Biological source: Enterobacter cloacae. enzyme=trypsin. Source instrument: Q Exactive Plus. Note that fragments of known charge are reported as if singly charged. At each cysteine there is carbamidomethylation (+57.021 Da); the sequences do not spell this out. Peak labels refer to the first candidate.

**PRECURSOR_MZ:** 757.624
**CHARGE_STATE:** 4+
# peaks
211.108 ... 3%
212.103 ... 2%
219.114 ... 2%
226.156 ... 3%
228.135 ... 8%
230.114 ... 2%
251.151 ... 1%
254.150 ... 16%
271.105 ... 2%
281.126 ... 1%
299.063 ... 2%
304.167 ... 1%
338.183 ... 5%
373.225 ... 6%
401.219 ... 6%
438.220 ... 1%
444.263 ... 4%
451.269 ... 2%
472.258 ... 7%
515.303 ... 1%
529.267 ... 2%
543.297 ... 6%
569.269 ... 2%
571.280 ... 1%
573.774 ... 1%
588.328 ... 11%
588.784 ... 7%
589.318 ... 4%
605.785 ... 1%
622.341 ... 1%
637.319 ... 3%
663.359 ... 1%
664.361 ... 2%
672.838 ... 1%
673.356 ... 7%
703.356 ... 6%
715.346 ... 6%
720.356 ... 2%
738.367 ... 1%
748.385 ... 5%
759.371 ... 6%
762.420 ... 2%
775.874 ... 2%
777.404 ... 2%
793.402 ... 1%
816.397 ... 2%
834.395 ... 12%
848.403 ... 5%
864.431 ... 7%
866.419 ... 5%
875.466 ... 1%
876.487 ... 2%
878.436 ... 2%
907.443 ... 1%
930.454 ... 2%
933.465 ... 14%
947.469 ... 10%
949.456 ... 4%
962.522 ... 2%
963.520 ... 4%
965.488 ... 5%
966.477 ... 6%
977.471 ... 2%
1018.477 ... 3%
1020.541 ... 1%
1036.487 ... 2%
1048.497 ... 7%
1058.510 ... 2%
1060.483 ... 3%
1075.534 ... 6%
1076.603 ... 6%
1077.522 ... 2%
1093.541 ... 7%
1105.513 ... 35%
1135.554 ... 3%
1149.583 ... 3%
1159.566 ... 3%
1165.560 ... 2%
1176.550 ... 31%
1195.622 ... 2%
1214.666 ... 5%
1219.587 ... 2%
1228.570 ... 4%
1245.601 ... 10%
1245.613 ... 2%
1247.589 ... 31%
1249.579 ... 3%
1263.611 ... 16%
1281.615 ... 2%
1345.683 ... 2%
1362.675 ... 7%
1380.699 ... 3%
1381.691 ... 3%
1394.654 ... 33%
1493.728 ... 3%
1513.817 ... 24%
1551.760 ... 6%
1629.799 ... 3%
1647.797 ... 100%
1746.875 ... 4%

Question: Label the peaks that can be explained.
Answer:
y15: 1647.80
y9: 1105.51
y12: 1394.65
y11: 1247.59
y10: 1176.55
int VPG: 254.15
b13-H2O: 1263.61
y7: 933.47
y6: 834.40
y4: 588.33
b10-H2O: 947.47
b2: 228.14
int PGVFA: 472.26
y10++: 588.78
y8: 1048.50
b9: 864.43
b14-H2O: 1362.68
b11: 1093.54
b16-NH3++: 759.37
int PGVF: 401.22
y5: 703.36
int PGVFAA: 543.30
b11-H2O: 1075.53
b10: 965.49
y24+++: 848.40
y2: 338.18
y16: 1746.88
y15-H2O: 1629.80
y13: 1493.73
b14 M+1: 1381.69
b14: 1380.70
b2-NH3: 211.11
int TQ-H2O: 212.10
b13: 1281.62
y3: 451.27
y14++: 775.87
int TQ: 230.11
int FA: 219.11
y6-H2O: 816.40
int GVF: 304.17
b8: 793.40
y13-H2O++: 738.37
b6: 622.34
int IH: 251.15

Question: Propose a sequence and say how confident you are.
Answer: VQSGIHGNATQTSVPGVFAAGDVMDHIYR
Confidence: 99%

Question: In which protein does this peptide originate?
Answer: Thioredoxin reductase (WP5S18C02_16760, A0A6S5JVU5), residues 266 to 294 (other genes whose proteins hold it: 2).

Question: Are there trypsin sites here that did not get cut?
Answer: No.

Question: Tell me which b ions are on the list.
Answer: b2, b6, b8, b9, b10, b11, b13 and b14.